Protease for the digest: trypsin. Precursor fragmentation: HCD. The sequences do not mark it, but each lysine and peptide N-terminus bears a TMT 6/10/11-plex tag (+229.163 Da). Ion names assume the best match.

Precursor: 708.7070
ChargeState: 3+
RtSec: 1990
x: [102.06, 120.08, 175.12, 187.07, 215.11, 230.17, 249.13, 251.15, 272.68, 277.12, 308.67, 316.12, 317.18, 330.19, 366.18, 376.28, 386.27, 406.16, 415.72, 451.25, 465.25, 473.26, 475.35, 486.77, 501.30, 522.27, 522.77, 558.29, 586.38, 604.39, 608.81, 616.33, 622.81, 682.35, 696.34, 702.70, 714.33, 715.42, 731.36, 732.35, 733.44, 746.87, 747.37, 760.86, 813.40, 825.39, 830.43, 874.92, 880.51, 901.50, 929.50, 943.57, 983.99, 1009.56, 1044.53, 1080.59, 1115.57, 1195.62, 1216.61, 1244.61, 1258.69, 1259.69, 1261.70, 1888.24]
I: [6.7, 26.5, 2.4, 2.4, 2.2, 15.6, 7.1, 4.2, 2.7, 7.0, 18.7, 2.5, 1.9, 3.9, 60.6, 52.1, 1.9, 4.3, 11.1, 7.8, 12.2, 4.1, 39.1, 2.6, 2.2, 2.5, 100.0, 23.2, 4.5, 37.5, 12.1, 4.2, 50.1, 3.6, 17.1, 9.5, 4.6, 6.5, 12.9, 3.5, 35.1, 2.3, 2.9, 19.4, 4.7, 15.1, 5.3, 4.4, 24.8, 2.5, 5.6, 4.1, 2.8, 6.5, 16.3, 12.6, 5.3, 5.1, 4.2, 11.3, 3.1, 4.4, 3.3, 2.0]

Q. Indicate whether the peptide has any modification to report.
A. No modifications to list.

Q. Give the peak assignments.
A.
| m/z | ion |
|---|---|
| 376.28 | y1 +K |
| 475.35 | y2 +V |
| 604.39 | y3 +E |
| 733.44 | y4 +E |
| 880.51 | y5 +F |
| 1009.56 | y6 +E |
| 1080.59 | y7 +A |
| 1195.62 | y8 +D |
| 386.27 | b1 +R |
| 501.30 | b2 +D |
| 251.15 | b2++ |
| 616.33 | b3 +D |
| 308.67 | b3++ |
| 731.36 | b4 +D |
| 366.18 | b4++ |
| 830.43 | b5 +V |
| 415.72 | b5++ |
| 929.50 | b6 +V |
| 465.25 | b6++ |
| 1044.53 | b7 +D |
| 522.77 | b7++ |
| 1115.57 | b8 +A |
| 558.29 | b8++ |
| 1244.61 | b9 +E |
| 622.81 | b9++ |
| 696.34 | b10++ +F |
| 760.86 | b11++ +E |
| 825.39 | b12++ +E |
| 874.92 | b13++ +V |
| 586.38 | y3-H2O |
| 715.42 | y4-H2O |
| 714.33 | b4-NH3 |
| 813.40 | b5-NH3 |
| 901.50 | a6 |
| 1216.61 | a9 |
| 702.70 | precursor-H2O+++ |
| 187.07 | int(DA) |
| 215.11 | int(DV) |
| 249.13 | int(EF-CO) |
| 277.12 | int(EF) |
| 316.12 | int(DAE) |
| 406.16 | int(EFE) |
| 102.06 | imm E |
| 120.08 | imm F |
| 230.17 | whole tag |

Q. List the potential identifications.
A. RDDDVVDAEFEEVK [almost certain, 99%]

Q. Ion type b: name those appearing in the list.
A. b1, b2, b3, b4, b5, b6, b7, b8, b9, b10, b11, b12 and b13.